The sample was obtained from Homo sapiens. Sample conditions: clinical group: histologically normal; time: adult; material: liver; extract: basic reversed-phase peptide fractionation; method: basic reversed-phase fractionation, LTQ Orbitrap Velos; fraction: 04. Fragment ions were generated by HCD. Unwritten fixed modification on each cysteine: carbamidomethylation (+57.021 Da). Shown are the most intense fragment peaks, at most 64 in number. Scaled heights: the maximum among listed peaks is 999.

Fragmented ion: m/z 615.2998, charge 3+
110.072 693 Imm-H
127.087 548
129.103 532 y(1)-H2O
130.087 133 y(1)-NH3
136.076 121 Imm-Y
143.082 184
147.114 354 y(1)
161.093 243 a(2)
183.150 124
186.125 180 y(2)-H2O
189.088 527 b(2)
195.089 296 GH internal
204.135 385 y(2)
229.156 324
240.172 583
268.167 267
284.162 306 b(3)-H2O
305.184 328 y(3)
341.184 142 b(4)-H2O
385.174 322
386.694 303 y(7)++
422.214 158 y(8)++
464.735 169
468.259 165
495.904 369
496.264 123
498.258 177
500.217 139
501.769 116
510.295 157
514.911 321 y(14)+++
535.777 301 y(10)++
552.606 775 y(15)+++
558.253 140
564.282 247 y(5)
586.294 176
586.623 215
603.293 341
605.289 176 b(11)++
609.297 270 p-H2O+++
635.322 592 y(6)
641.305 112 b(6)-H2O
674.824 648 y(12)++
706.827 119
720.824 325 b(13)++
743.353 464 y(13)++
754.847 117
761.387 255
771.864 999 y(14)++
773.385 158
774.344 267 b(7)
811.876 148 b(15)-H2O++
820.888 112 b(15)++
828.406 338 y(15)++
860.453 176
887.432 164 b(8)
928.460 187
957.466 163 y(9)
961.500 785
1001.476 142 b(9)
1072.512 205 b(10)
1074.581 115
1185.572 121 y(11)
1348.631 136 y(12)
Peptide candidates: {"STIGHYDINAHACVTGK": "very strong"}
Chemical formula: C78H122N24O26S; Precursor mass error: +5.0 ppm; Bonds covered: 15 of 16